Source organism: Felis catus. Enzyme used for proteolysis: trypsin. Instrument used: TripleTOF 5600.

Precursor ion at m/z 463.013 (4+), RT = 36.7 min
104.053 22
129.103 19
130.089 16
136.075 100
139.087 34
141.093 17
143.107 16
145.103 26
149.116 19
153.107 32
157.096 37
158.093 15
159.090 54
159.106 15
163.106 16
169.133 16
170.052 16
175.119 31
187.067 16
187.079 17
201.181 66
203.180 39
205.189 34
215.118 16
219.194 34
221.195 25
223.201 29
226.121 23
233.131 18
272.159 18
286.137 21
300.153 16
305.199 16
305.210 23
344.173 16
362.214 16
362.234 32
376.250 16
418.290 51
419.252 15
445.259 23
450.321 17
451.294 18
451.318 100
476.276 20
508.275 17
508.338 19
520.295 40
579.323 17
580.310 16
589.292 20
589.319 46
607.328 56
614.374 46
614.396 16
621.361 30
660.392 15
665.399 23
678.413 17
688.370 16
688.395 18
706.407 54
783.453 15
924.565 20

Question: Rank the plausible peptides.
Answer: (itraq8)-GTGSVVGELMYK(itraq8) (99%)

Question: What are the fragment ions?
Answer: 104.05 [imm(M)]; 136.08 [imm(Y)]; 286.14 [internal-VGE]; 300.15 [internal-GEL]; 305.21 [cleaved tag]; 362.23 [b1+]; 451.32 [y1+]; 520.30 [b3+]; 589.32 [b4-H2O+]; 607.33 [b4+]; 614.37 [y2+]; 688.40 [b5-H2O+]; 706.41 [b5+]

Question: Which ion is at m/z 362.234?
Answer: The peak at m/z 362.234 is b1+: the first residue (G), charge 1+.

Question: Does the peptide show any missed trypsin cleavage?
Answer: No missed sites.

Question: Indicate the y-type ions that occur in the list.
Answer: y1 and y2.

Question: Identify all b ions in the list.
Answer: b1, b3, b4 and b5.